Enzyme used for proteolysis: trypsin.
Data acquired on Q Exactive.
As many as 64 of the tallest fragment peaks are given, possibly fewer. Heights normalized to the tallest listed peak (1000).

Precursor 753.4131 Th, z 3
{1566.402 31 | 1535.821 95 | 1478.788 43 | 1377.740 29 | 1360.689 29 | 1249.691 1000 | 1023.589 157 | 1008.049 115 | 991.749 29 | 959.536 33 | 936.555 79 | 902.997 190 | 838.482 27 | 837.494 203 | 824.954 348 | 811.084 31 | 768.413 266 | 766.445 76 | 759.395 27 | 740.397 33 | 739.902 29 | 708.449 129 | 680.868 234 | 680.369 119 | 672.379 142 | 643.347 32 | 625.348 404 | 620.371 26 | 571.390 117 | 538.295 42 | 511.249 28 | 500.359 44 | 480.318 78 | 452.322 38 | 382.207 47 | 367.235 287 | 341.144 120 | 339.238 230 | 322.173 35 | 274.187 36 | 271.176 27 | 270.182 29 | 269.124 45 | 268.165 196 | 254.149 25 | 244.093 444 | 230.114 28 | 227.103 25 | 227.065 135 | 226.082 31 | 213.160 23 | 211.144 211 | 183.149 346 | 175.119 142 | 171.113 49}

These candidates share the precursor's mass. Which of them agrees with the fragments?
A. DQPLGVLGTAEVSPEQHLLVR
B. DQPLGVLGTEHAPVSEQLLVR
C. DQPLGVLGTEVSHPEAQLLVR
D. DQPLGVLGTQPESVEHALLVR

D
The b and y ion matches total 15 for A, 15 for B, 15 for C and 22 for D.

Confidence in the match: 0.99
Explained peaks:
mz,ion
1249.691,y11
244.093,b2
625.348,y11++
824.954,y15++
183.149,int PL-CO
367.235,int PLGV
768.413,y14++
680.868,y12-NH3++
211.144,int PL
837.494,y7
268.165,int PLG
902.997,y17++
1023.589,y9
672.379,y19+++
175.119,y1
227.065,b2-NH3
708.449,y6
341.144,b3
680.369,y12-H2O++
571.390,y5
1008.049,y19++
1535.821,y14
936.555,y8
480.318,int PLGVL
171.113,int LG
500.359,y4
1478.788,y13
274.187,y2
740.397,y13++ 13C
959.536,y18++
226.082,b2-H2O
1377.740,y12
739.902,y13++
270.182,int LGV
230.114,int TQ
511.249,b5
759.395,y14-H2O++
227.103,int PE
213.160,int VL